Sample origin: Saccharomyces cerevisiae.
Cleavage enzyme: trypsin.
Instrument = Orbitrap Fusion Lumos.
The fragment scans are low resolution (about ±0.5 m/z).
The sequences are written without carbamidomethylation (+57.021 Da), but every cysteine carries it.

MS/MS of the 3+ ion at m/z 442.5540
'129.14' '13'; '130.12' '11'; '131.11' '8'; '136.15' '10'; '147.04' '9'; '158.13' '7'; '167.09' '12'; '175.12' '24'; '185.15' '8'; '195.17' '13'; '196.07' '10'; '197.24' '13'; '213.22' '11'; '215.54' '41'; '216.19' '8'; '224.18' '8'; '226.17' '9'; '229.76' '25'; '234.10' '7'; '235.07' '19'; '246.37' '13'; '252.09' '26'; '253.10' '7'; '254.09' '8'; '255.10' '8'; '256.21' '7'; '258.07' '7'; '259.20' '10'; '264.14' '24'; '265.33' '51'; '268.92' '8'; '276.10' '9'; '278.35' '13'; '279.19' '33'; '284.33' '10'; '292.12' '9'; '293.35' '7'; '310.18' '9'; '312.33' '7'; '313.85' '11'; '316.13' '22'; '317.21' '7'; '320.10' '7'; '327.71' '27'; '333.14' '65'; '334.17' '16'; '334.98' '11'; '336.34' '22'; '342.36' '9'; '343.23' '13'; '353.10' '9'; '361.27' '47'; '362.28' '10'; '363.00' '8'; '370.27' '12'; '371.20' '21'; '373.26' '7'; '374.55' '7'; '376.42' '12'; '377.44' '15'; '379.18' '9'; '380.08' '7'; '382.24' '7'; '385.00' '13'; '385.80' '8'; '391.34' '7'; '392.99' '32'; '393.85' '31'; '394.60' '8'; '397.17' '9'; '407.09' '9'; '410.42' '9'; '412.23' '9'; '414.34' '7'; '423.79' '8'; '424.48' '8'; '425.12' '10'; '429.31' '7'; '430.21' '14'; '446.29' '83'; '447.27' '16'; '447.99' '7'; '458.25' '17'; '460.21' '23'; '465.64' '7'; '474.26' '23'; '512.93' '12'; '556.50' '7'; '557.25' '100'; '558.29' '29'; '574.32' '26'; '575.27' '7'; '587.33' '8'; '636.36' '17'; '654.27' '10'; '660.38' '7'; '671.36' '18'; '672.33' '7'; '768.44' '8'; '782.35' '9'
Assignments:
ion	m/z
y1 +R	175.12
y2 +T	276.10
y3 +G	333.14
y4 +L	446.29
y5 +Q	574.32
y6 +P	671.36
y6^2	336.34
y7 +P	768.44
y7^2	385.00
b4	391.34
b4-H2O	373.26
b5-H3PO4	460.21
b6-H3PO4	557.25
b6-H3PO4^2	279.19
b8-H3PO4	782.35
b3-H2O or y3-NH3	316.13
y4 13C	447.27
y5 13C	575.27
y6 13C	672.33
Best hit: VPHGS(+79.97)PPQLGTR (high, 99%)
Calculated monoisotopic mass: 1324.6289 Da; Mass error: +8.5 ppm; Matched intensity: 32%; Species: Saccharomyces cerevisiae